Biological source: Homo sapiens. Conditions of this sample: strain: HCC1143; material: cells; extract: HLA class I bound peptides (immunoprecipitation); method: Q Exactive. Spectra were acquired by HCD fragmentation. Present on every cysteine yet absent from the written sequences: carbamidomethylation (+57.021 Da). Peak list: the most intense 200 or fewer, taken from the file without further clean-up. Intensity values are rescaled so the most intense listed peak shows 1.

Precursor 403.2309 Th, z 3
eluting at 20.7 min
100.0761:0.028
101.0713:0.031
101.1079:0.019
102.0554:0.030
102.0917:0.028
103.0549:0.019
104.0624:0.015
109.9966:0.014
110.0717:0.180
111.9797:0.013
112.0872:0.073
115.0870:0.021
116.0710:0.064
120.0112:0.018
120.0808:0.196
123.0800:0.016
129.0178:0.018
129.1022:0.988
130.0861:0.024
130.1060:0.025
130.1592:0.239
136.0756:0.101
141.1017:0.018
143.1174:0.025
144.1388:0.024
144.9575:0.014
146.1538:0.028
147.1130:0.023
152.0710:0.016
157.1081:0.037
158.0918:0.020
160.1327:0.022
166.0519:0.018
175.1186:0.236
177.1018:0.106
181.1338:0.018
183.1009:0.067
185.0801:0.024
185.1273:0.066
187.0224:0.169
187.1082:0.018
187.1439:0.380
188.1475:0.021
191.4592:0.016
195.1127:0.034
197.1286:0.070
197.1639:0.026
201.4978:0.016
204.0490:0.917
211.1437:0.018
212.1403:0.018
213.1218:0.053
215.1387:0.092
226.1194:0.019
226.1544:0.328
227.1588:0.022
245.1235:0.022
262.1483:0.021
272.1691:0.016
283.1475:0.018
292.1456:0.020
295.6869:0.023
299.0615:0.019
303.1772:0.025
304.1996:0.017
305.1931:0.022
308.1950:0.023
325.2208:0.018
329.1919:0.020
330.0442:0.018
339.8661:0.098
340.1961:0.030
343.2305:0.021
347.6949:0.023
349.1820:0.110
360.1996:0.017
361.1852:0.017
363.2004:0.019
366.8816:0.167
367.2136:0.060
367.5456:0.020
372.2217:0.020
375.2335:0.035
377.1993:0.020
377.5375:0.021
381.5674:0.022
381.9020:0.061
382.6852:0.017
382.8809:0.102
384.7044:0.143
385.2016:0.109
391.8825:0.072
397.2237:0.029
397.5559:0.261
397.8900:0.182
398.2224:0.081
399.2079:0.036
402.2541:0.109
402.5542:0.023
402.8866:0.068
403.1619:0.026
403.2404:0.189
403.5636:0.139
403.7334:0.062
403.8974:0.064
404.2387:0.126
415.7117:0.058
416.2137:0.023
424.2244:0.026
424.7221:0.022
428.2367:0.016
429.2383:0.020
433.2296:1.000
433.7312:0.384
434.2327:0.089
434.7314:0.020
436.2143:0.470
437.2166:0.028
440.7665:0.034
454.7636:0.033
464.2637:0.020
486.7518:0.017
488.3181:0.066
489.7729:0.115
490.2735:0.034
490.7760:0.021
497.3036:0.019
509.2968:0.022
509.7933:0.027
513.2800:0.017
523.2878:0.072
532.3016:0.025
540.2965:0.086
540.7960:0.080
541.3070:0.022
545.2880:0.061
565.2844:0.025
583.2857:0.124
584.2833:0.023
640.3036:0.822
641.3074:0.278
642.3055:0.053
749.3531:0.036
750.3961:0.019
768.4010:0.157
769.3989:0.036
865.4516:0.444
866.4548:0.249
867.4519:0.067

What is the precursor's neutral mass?
1206.671 Da, found by subtracting 1.00728 from the m/z and multiplying the difference by 3.

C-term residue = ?
R (arginine).

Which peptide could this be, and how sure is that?
KTIPKGFSSSR
Est. probability: 0.99

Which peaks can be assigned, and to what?
* 101.11 = a1
* 112.09 = Imm-R-NH3
* 120.08 = Imm-F
* 157.11 = y1-H2O
* 158.09 = y1-NH3
* 175.12 = y1
* 187.14 = internal TI-CO
* 188.15 = internal TI-CO M+1
* 197.13 = internal TI-H2O
* 211.14 = internal IP
* 212.14 = b2-H2O
* 213.12 = b2-NH3
* 215.14 = internal TI
* 226.15 = internal PK
* 227.16 = internal PK M+1
* 245.12 = y2-NH3
* 262.15 = y2
* 292.15 = y5(2+)
* 304.20 = b6-H2O(2+)
* 325.22 = b3-H2O
* 343.23 = b3
* 349.18 = y3
* 384.70 = y7(2+)
* 397.22 = parent-H2O(3+)
* 397.56 = parent-NH3(3+)
* 397.89 = parent-NH3(3+) M+1
* 398.22 = parent-NH3(3+) M+2
* 424.22 = y8-H2O(2+)
* 424.72 = y8-H2O(2+) M+1
* 433.23 = y8(2+)
* 433.73 = y8(2+) M+1
* 434.23 = y8(2+) M+2
* 434.73 = y8(2+) M+3
* 436.21 = y4
* 437.22 = y4 M+1
* 489.77 = y9(2+)
* 490.27 = y9(2+) M+1
* 490.78 = y9(2+) M+2
* 540.30 = y10(2+)
* 540.80 = y10(2+) M+1
* 583.29 = y5
* 640.30 = y6
* 641.31 = y6 M+1
* 642.31 = y6 M+2
* 750.40 = y7-H2O
* 768.40 = y7
* 769.40 = y7 M+1
* 865.45 = y8
* 866.45 = y8 M+1
* 867.45 = y8 M+2

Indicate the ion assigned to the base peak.
m/z 433.2296, ion y8(2+), the last 8 residues (PKGFSSSR), charge 2+.

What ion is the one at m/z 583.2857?
What appears at m/z 583.2857 is y5, namely the last 5 residues (FSSSR), charge 1+.

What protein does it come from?
DNA endonuclease RBBP8 (RBBP8, Q99708), residues 526 to 536.